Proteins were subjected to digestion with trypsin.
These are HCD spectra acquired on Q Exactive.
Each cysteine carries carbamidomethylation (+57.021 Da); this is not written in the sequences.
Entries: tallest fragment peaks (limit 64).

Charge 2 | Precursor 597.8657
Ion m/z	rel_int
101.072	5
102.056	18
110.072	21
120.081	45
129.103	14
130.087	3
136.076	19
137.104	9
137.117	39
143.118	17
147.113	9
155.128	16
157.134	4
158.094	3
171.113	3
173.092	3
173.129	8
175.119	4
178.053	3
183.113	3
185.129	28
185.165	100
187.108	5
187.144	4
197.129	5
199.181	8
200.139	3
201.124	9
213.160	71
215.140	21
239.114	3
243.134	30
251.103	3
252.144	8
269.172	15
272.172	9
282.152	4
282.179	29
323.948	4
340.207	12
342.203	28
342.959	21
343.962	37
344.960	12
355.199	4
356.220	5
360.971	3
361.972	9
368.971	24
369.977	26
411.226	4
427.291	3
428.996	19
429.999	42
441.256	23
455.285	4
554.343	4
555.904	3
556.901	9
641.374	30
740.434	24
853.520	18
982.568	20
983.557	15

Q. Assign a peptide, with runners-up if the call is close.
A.
#1 VLELVSITANK(+8): 99%

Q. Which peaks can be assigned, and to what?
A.
ion	m/z
imm. E	102.056
y1-H2O	137.117
y1	155.128
a2	185.165
b2	213.160
y2-NH3	252.144
y2	269.172
y3	340.207
b3	342.203
int. LEL	356.220
a4	427.291
y4	441.256
b4	455.285
y5	554.343
b6	641.374
y7	740.434
y8	853.520
y9	982.568